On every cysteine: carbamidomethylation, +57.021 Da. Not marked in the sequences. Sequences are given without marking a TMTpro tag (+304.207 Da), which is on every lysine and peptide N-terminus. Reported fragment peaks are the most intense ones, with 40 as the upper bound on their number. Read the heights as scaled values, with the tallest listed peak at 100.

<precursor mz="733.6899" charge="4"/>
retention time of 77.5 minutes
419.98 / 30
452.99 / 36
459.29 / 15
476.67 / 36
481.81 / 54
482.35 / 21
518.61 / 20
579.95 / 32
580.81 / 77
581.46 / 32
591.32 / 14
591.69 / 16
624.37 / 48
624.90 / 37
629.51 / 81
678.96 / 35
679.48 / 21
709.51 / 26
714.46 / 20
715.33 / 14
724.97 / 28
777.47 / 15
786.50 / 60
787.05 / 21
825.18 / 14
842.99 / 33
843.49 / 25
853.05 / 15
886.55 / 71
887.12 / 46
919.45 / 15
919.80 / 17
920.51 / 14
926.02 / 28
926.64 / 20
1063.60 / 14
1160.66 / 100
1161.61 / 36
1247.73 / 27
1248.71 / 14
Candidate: APGKPVVVASGLSPSGPIHLGNLR (secure)
Mods: only the fixed ones
Calculated mass: 2930.7315 Da
Precursor error: -0.3 ppm
Matched intensity: 63%
Bond coverage: 12 of 23
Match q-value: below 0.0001
From protein: Lysine--tRNA ligase (lysS, A0A291QD73)
Protein positions: 27-50
Protein's organism: Streptomyces formicae
Residues the ladder does not order: P2-K4, P5-V6, S10-G11, S15-G16, P17-L20, G21-R24
Assignments: 459.29 [y4]; 481.81 [b4^2]; 579.95 [b6^2]; 580.81 [y11^2]; 624.37 [y12^2]; 629.51 [b7^2]; 678.96 [b8^2]; 709.51 [y6 or y14^2]; 714.46 [b9^2]; 786.50 [b11^2]; 842.99 [b12^2]; 853.05 [y23^3]; 886.55 [b13^2]; 919.80 [y8]; 926.02 [b14-H2O^2]; 1063.60 [y10]; 1160.66 [y11]; 1161.61 [y11+i]; 1247.73 [y12]; 1248.71 [y12+i]

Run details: Sampled organism(s): Streptomyces formicae. Sample details: material: whole-cell biomass; medium: SFM agar; time: 5 days growth. The sample was digested using trypsin. Acquisition details: instrument Orbitrap Eclipse, fragmentation CID. Fragment m/z values are accurate only to about 0.5.